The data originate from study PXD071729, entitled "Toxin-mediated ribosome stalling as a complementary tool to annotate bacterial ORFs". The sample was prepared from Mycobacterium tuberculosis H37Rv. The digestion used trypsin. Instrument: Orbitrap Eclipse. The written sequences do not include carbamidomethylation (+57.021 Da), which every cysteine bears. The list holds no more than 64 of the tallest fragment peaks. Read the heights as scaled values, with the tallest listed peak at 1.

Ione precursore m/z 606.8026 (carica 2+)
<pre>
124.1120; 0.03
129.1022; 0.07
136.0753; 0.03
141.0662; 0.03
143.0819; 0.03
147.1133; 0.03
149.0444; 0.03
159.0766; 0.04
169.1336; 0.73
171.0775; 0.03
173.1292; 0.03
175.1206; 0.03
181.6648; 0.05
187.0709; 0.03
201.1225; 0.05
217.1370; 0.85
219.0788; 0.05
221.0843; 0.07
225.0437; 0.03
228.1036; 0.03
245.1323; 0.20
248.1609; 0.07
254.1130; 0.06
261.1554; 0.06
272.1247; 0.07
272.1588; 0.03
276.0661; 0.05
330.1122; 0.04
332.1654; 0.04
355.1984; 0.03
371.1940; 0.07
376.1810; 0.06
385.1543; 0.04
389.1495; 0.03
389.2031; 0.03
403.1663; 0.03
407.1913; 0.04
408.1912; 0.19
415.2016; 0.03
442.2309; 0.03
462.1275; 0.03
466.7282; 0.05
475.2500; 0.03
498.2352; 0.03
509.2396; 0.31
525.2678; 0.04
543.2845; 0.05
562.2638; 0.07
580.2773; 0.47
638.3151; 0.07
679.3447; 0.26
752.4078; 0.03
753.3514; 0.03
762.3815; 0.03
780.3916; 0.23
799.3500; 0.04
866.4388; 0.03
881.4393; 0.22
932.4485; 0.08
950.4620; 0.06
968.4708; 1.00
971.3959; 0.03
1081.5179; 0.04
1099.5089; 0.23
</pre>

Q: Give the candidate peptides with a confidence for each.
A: IMSTTVATCTK
Confidence in the match: near certain

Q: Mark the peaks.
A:
968.4708 → y9+
217.1370 → a2+
580.2773 → y5+
509.2396 → y4+
679.3447 → y6+
1099.5089 → y10+
780.3916 → y7+
881.4393 → y8+
245.1323 → b2+
408.1912 → y3+
248.1609 → y2+
129.1022 → y1-H2O+
562.2638 → y5-H2O+
950.4620 → y9-H2O+
219.0788 → internal MS
201.1225 → internal TV
332.1654 → b3+
272.1588 → internal TVA
147.1133 → y1+
389.2031 → internal STTV
173.1292 → internal TV-CO
415.2016 → b4-H2O+
762.3815 → y7-H2O+
Further peaks fit a co-eluting peptide: GECDIYVDNK, 2+, precursor 606.76. Ions: b2+ 187.0709, y2+ 261.1554, y3+ 376.1810, b4+ 462.1275, y4+ 475.2500, y5+ 638.3151